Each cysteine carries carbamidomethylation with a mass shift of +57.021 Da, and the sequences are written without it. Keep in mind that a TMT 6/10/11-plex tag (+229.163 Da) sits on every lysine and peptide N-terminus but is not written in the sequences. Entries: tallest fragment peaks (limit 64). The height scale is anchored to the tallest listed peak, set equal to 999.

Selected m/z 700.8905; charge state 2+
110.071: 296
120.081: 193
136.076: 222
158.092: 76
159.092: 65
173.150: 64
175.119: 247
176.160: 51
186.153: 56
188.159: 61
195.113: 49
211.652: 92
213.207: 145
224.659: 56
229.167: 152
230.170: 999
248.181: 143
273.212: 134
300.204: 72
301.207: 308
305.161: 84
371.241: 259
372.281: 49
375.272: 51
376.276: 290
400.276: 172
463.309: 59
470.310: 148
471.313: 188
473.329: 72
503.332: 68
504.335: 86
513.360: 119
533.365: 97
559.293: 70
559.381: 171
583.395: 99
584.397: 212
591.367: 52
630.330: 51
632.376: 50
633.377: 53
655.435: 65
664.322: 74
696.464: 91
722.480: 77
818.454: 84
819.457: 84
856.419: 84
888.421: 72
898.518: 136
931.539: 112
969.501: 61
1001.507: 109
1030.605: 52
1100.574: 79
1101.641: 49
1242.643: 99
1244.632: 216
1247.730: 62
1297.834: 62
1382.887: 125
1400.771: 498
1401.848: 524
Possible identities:
  AVLAASSSYFR: high
PTMs: only the fixed ones
Molecular formula: C61[13C]4H102N15[15N]O18
Theoretical neutral mass: 1399.7663 Da
Cleavages seen: 6 of 10
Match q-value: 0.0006
Protein's organism: Homo sapiens
Observed mass: 1399.766 Da
Residues whose order the peaks leave open: S6-F10
Peak annotations: 120.081 = imm(F), 136.076 = imm(Y), 158.092 = y1-NH3, 175.119 = y1, 230.170 = tag ion, 273.212 = a1, 301.207 = b1, 305.161 = y2-NH3, 372.281 = a2, 400.276 = b2, 513.360 = b3, 584.397 = b4, 655.435 = b5, 888.421 = y8, 898.518 = b8-H2O, 1001.507 = y9, 1100.574 = y10, 1400.771 = precursor

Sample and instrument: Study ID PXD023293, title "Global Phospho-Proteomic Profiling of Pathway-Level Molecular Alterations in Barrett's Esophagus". The sample analysed here came from Homo sapiens. The sample: material: esophageal biopsy; multiplexed: Barrett's esophagus, paired adjacent normal and non-Barrett's control biopsies. Peptides were generated by digestion with trypsin. Instrument for these spectra: Q Exactive HF-X. Multiply charged fragments may be listed at their singly charged m/z, since the data were charge-deconvoluted.